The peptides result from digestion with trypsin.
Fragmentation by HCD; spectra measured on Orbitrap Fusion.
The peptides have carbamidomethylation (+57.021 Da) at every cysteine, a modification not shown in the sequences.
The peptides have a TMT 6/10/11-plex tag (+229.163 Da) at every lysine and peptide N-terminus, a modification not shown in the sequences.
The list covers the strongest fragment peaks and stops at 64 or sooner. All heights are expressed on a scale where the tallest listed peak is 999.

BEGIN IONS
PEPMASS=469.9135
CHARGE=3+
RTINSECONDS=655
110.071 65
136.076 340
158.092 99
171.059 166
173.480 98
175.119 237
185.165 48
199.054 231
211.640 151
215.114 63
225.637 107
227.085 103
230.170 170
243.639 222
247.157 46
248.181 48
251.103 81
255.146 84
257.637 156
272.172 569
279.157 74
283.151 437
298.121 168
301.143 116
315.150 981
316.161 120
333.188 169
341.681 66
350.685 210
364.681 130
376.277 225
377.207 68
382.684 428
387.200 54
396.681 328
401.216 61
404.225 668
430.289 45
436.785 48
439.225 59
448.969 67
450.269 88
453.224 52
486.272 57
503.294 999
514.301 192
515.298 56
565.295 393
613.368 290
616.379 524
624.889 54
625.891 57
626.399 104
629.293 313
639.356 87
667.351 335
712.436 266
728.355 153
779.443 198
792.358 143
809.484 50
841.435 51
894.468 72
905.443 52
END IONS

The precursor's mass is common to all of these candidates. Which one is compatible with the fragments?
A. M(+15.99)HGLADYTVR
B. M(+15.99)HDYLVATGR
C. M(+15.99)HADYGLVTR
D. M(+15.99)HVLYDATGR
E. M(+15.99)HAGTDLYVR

Which one? B, M(+15.99)HDYLVATGR.

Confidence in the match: 99%
Assignments: imm. H at 110.071, imm. Y at 136.076, y1-NH3+ at 158.092, y1+ at 175.119, y2-NH3+ at 215.114, tag ion at 230.170, y5-NH3++ at 243.639, b2++ at 257.637, b3++ at 315.150, y3-NH3+ at 316.161, y3+ at 333.188, b1+ at 377.207, y4-NH3+ at 387.200, b4++ at 396.681, y4+ at 404.225, y8-NH3++ at 439.225, b2-CH4SO+ at 450.269, b5++ at 453.224, a2+ at 486.272, y5+ at 503.294, b3-CH4SO+ at 565.295, y6+ at 616.379, b3+ at 629.293, b4-CH4SO+ at 728.355, y7+ at 779.443, b4+ at 792.358, y8+ at 894.468, b5+ at 905.443